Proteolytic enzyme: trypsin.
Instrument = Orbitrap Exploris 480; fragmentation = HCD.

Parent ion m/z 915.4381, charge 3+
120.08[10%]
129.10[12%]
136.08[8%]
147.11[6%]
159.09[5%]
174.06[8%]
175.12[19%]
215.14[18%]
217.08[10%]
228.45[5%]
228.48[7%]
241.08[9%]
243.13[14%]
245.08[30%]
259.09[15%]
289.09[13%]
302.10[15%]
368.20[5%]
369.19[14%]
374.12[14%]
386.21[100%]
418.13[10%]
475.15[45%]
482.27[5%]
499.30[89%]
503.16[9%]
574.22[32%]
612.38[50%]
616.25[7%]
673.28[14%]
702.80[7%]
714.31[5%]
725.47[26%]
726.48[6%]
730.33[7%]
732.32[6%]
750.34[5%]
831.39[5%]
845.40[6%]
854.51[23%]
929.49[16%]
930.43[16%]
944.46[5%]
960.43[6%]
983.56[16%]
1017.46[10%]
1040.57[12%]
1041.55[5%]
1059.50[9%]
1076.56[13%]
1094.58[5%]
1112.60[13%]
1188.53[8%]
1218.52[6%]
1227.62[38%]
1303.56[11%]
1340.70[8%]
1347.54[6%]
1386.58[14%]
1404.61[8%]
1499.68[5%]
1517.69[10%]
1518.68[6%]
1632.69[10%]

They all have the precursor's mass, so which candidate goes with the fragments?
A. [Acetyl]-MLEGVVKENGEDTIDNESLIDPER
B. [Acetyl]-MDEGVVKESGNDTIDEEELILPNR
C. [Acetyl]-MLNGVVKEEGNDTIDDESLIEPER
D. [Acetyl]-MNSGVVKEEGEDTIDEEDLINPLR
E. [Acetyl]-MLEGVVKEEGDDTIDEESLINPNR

B

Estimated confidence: 99%
Ions assigned: y3 386.21; y4 499.30; y5 612.38; b4 475.15; y10 1227.62; b5 574.22; int. DE 245.08; y6 725.47; y7 854.51; y1 175.12; int. TI 215.14; b8 930.43; y8 983.56; int. DEG 302.10; int. EE 259.09; y3-17 369.19; b6 673.28; int. EL 243.13; b13-18 1386.58; int. DEE 374.12; y9 1112.60; b2 289.09; b12 1303.56; b9 1017.46; int. ES 217.08; b3 418.13; b14 1517.69; b15 1632.69; int. EE-18 241.08; int. DEEE 503.16; b13 1404.61; b11 1188.53; b1 174.06; y11 1340.70; b13(2+) 702.80; b14-18(2+) 750.34; y9-18 1094.58; b14-18 1499.68; y3-18 368.20; y4-17 482.27